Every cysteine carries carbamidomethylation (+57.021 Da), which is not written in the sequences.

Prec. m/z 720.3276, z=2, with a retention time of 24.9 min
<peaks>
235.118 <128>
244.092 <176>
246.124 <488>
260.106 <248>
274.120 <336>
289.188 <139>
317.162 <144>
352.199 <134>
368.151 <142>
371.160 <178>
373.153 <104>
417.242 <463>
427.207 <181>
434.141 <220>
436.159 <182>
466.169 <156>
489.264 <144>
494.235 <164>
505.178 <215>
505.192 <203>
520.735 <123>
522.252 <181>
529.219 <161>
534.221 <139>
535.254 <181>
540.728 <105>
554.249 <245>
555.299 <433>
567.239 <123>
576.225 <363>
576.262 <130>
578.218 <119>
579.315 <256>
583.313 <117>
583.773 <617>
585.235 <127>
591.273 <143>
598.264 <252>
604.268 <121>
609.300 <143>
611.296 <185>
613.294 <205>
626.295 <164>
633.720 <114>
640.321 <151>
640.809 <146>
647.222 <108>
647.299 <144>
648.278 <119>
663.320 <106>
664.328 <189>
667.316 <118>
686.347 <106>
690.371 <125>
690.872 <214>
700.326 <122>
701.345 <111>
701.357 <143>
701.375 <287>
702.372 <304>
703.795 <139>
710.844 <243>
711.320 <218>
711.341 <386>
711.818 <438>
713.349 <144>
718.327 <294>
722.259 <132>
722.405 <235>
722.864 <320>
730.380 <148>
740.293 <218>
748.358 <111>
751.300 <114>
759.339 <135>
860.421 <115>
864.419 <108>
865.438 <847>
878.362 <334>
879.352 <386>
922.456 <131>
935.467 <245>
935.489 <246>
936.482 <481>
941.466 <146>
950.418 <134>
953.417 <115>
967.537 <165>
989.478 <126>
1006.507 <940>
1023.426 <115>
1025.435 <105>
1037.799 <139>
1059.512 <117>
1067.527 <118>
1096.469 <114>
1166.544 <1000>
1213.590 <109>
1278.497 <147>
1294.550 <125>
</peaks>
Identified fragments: {"y3 +AAK": 289.188, "y4 +Q": 417.242, "y6 +FH": 701.375, "y7 +Y": 864.419, "y8 +A": 935.467, "y9 +A": 1006.507, "y10 +C": 1166.544, "y10(2+)": 583.773, "y11(2+) +I": 640.321, "b2 +CI": 274.120, "b4 +CA": 505.192, "b5 +A": 576.225, "b8 +YFH": 1023.426, "y9-NH3": 989.478, "b9-H2O(2+)": 567.239, "a2": 246.124, "prec-H2O(2+)": 711.320, "prec-NH3(2+)": 711.818}
Putative peptide: CICAAYFHQAAK
Estimated probability: 99%
Modified residues: only the fixed ones | Calculated monoisotopic mass: 1438.6486 Da | Mass error: -5.5 ppm | Share of listed intensity explained: 30% | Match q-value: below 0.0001 | Source protein: Pre-mRNA-splicing factor ATP-dependent RNA helicase PRP16 (DHX38, Q92620)

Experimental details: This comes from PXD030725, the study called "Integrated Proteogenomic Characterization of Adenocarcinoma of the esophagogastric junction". The specimen is from Homo sapiens. Tissue ground under liquid nitrogen, lysed, TCA precipitated, trypsin digested; phosphopeptides enriched by IMAC; nanoElute reversed-phase gradient, timsTOF Pro in PASEF mode. Sample conditions: material: esophagogastric junction tissue. The protease here was trypsin.